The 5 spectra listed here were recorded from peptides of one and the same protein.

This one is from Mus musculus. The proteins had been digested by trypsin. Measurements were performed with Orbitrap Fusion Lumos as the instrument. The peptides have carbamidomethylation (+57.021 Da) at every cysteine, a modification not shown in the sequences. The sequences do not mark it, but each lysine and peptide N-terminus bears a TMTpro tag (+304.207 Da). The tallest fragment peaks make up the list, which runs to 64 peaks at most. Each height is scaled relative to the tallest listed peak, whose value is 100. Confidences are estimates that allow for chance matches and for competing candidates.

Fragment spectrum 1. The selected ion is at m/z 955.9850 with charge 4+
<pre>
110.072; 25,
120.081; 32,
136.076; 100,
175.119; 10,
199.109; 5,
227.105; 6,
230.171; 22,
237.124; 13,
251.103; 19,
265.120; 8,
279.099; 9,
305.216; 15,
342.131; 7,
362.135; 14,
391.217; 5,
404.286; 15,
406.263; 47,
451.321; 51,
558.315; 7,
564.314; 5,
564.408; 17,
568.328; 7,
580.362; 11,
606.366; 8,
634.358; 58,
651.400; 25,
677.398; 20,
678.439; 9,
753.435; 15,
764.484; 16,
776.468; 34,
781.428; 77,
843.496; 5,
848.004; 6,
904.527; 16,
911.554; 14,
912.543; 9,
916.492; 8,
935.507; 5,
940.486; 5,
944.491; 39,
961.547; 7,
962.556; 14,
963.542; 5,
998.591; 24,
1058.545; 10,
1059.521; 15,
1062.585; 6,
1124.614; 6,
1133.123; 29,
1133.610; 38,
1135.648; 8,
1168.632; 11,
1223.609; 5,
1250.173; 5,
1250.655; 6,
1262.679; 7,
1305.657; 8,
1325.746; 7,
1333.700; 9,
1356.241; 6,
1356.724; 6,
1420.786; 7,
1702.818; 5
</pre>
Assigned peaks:
y1 +K: 451.32
y2 +L: 564.41
y9: 1325.75
y14^2+: 962.56
y17^2+ +PED: 1133.12
y18^2+ +A: 1168.63
y19^2+ +Y: 1250.17
b1 +T: 406.26
b3 +PM: 634.36
b4 +F: 781.43
b5 +Y: 944.49
b6 +N: 1058.55
y17-NH3^2+: 1124.61
a3: 606.37
a4: 753.44
a5: 916.49
internal-PE-CO: 199.11
internal-PE: 227.11
internal-YT-CO: 237.12
internal-YS: 251.10
internal-YT: 265.12
internal-PED: 342.13
Imm-F: 120.08
Imm-Y: 136.08
cleaved tag: 305.22
Putative peptide: TPMFYNYTYAPEDTEVLRPYSNVSNLK, probability 90%

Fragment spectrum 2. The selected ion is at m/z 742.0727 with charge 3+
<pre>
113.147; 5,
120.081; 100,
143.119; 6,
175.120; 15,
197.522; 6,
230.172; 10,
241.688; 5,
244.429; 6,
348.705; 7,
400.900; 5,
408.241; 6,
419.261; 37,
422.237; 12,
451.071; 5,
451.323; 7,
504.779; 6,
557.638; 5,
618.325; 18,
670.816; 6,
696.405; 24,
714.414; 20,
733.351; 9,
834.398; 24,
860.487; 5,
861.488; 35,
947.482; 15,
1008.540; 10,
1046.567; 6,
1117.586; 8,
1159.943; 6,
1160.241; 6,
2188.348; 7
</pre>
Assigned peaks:
y1 +R: 175.12
y5: 618.33
y6 +D: 733.35
y7 +T: 834.40
y8 +L: 947.48
y9 +V: 1046.57
y10 +A: 1117.59
b1 +N: 419.26
b4 +PPT: 714.41
b5 +F: 861.49
b6 +F: 1008.54
b4-H2O: 696.41
Imm-F: 120.08
Putative peptide: NPPTFFVAVLTDINSER, probability 99%

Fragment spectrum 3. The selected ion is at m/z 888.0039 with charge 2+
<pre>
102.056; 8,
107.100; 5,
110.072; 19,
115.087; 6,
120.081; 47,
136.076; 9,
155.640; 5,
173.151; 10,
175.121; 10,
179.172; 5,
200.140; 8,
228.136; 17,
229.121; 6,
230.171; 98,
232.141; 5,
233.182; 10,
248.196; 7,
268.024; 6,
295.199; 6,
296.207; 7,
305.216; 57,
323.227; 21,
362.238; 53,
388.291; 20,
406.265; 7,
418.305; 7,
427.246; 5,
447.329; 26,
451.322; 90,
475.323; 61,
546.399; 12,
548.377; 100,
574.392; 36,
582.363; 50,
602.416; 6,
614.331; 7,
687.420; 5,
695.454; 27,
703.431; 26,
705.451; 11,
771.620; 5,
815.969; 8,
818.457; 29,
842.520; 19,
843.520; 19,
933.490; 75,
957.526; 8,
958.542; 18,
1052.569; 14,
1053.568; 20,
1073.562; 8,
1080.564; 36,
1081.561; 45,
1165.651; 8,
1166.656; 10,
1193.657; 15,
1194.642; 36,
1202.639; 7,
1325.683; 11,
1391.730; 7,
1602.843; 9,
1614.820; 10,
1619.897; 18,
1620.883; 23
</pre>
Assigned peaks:
y1 +K: 451.32
y2 +M: 582.36
y3 +L: 695.45
y4 +F: 842.52
y5 +D: 957.53
b1 +G: 362.24
b2 +L: 475.32
b3 +V: 574.39
b4 +E: 703.43
b5 +D: 818.46
b6 +D: 933.49
b7 +F: 1080.56
b8 +L: 1193.66
a2: 447.33
a3: 546.40
a7: 1052.57
a8: 1165.65
internal-VE: 229.12
Imm-E: 102.06
Imm-F: 120.08
cleaved tag: 305.22
y4 iso1: 843.52
b7 iso1: 1081.56
a8 iso1: 1166.66
Putative peptide: GLVEDDFLMK, probability 99%

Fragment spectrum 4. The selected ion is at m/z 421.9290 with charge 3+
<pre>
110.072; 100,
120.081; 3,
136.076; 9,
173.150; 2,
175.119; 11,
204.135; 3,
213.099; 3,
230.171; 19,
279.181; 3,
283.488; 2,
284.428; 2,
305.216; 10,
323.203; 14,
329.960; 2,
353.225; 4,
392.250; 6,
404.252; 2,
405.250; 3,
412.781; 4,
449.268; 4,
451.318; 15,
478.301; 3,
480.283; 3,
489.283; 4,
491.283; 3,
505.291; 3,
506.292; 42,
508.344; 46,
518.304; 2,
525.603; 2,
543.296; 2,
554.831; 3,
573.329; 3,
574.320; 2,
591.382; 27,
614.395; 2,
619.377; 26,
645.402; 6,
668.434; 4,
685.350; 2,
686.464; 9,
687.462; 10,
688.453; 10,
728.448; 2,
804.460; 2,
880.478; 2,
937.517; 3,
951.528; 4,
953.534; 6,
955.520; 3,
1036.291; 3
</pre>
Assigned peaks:
y1 +K: 451.32
y2 +G: 508.34
y3 +H: 645.40
y3^2+: 323.20
b1 +S: 392.25
b2 +G: 449.27
b3 +G: 506.29
b4 +L: 619.38
a3: 478.30
a4: 591.38
Imm-H: 110.07
cleaved tag: 305.22
Putative peptide: SGGLHGK, probability 98%

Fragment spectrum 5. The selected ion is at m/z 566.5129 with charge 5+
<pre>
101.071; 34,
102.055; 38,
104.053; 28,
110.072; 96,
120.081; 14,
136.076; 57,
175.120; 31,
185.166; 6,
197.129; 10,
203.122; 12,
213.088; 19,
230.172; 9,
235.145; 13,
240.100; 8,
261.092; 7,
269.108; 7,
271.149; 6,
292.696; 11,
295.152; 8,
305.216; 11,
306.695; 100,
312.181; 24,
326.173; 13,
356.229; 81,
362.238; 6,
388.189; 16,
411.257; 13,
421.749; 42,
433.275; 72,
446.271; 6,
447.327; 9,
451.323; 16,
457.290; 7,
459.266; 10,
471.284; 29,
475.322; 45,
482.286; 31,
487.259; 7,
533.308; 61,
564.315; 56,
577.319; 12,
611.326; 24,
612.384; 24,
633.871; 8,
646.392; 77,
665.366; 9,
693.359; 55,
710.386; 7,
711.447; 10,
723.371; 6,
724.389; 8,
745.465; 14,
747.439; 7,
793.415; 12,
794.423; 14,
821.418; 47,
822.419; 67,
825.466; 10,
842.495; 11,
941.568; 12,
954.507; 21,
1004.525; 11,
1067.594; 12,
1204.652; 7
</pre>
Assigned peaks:
y1 +R: 175.12
y2 +H: 312.18
y3 +V: 411.26
y4 +A: 482.29
y5 +E: 611.33
y7 +TL: 825.47
y8 +E: 954.51
y9 +I: 1067.59
y10 +H: 1204.65
b1 +G: 362.24
b2 +L: 475.32
b3 +H: 612.38
b3^2+: 306.70
b4 +V: 711.45
b4^2+: 356.23
b5 +M: 842.50
b5^2+: 421.75
b6 +V: 941.57
b6^2+: 471.28
b8^2+ +PD: 577.32
b9^2+ +I: 633.87
b11^2+ +VQ: 747.44
y2-NH3: 295.15
y12-H2O^2+: 723.37
a2: 447.33
internal-VP: 197.13
internal-PD: 213.09
internal-MH: 269.11
internal-PDI: 326.17
Imm-Q: 101.07
Imm-E: 102.06
Imm-M: 104.05
Imm-H: 110.07
cleaved tag: 305.22
Putative peptide: GLHVMVPDIVQMHIETLEAVHR, probability 99%

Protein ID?
Myotubularin-related protein 5 (Sbf1, Q6ZPE2).